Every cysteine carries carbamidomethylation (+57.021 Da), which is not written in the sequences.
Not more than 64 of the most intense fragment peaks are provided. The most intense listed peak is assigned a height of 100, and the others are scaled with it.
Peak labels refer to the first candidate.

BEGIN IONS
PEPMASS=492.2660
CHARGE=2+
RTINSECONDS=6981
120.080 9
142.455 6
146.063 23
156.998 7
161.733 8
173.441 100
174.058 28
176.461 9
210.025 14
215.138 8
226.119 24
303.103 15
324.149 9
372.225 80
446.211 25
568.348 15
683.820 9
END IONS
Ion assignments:
146.063: a1
174.058: b1
226.119: internal PQ
303.103: b2
372.225: y3
568.348: y5
Hits:
* [Acetyl]-MELPVPQK (99%)
Chemical formula: C44H74N10O13S; Intensity explained: 47%; Bond coverage: 4 of 7; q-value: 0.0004; From protein: Protein FAM227B (Fam227b, Q9D518); Taxon: Mus musculus; Precursor neutral mass: 982.517 Da; Stretches of unproven order: P4-V5, P6-K8

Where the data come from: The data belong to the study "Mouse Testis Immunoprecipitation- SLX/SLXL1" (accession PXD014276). The material is from Mus musculus. Experimental condition: material: testis lysate; treatment: SLX/SLXL1 antibody immunoprecipitation. The enzyme used for digestion was trypsin. Fragmentation was carried out by HCD.